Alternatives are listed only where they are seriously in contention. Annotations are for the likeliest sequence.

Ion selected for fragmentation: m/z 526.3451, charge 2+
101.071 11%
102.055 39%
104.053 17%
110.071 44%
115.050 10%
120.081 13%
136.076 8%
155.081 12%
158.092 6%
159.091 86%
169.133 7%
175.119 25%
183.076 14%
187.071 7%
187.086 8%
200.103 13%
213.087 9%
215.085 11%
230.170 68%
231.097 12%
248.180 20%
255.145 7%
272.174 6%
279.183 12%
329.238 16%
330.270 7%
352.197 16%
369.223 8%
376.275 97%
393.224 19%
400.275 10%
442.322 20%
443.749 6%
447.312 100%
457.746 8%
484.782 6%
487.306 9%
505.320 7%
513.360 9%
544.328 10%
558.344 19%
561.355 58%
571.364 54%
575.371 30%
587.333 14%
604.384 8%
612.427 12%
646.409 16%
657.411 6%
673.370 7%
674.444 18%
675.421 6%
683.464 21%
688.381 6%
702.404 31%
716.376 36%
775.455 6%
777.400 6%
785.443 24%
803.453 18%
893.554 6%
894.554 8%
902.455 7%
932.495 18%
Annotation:
y1-NH3+	158.09
y1+	175.12
intact tag	230.17
y2-NH3+	255.15
y2+	272.17
y3-NH3+	352.20
y3+	369.22
b2+	400.28
b3+	513.36
b4+	612.43
b5+	683.46
ID: [+229.1629]-GLIVAPPR
Assignment confidence: highly likely
Modifications: a TMT 6/10/11-plex tag on the N-terminus | Elemental formula: C46[13C]4H87N12[15N]O11 | Calculated monoisotopic mass: 1050.6753 Da | Precursor error: +0.4 ppm | Intensity explained: 15% | Cleavages seen: 6 of 7 | Observed mass: 1050.676 Da | Order not fixed by the main ion series: G1-L2

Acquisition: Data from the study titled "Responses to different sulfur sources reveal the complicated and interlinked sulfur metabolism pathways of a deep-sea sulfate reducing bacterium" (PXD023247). Organism: Oceanidesulfovibrio marinus. Conditions of this sample: run type: fraction series; strain: CS1; material: cells. enzyme=trypsin. Acquisition: HCD on Q Exactive Plus.